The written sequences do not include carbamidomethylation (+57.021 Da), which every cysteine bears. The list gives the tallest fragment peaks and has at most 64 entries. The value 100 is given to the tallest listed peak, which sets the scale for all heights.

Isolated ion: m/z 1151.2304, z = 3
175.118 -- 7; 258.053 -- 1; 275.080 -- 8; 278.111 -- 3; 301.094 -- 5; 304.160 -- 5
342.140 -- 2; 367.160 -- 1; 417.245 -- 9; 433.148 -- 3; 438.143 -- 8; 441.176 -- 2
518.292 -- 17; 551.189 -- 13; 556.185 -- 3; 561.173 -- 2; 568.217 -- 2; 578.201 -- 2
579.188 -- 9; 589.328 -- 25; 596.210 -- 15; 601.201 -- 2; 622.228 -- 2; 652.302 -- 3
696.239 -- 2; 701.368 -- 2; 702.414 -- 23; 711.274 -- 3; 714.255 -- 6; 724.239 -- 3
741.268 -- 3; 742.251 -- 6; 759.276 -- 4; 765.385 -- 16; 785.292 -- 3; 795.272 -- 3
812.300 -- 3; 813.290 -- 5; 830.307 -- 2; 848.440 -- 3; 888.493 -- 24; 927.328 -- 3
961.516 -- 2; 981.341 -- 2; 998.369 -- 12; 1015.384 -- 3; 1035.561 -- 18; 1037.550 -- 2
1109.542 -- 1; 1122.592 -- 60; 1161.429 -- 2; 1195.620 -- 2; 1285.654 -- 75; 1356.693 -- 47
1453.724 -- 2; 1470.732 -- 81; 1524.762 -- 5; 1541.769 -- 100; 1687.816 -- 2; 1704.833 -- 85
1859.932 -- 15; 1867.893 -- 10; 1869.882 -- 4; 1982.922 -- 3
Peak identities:
  175.118 y1
  652.302 b6
  701.368 y6
  765.385 b7
  848.440 y7
  961.516 y8
  1195.620 y10
  1859.932 y16
Candidates:
1. (+26.02)-HSQTTAIPSCPEGTVPLYSGFSFLFVQGNQR (confidence 40%)
2. none of these (confidence 60%)

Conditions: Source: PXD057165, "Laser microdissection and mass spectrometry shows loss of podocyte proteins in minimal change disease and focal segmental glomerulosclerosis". Organism: Homo sapiens. Sample details: material: kidney glomeruli (laser-microdissected, FFPE biopsy); clinical group: membranous nephropathy. Proteins were digested with trypsin. The data come from Q Exactive.